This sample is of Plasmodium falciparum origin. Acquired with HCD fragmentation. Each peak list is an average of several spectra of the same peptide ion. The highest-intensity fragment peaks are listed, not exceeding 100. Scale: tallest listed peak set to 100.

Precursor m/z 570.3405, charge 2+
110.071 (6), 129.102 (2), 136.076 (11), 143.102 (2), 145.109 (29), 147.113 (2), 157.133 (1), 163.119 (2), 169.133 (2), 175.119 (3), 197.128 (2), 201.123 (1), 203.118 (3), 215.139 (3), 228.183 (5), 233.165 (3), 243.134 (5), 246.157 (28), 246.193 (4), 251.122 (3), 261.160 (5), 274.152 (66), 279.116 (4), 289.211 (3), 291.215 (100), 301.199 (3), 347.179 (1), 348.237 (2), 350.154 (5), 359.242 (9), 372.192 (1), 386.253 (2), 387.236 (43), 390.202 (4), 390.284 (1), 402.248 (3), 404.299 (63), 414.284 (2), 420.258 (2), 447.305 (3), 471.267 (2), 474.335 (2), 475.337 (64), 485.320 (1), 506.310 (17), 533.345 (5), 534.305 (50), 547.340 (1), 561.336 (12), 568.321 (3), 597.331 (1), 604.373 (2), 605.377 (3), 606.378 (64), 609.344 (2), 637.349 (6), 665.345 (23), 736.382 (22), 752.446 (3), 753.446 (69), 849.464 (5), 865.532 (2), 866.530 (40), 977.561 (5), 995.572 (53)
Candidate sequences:
- (+144.10)-EIFMALK(+144.10), very strong
Modifications: an iTRAQ 4-plex tag on the N-terminus and an iTRAQ 4-plex tag on K7 | Explained intensity: 81% | Bond coverage: 6 of 6
Peak labels: 145.109 -> whole tag | 233.165 -> internal IF-CO | 246.157 -> a1 | 251.122 -> internal FM-CO | 261.160 -> internal IF | 274.152 -> b1 | 279.116 -> internal FM | 291.215 -> y1 | 350.154 -> internal FMA | 359.242 -> a2 | 387.236 -> b2 | 404.299 -> y2 | 475.337 -> y3 | 506.310 -> a3 | 534.305 -> b3 | 561.336 -> parent-H2O++ | 606.378 -> y4 | 637.349 -> a4 | 665.345 -> b4 | 736.382 -> b5 | 753.446 -> y5 | 849.464 -> b6 | 866.530 -> y6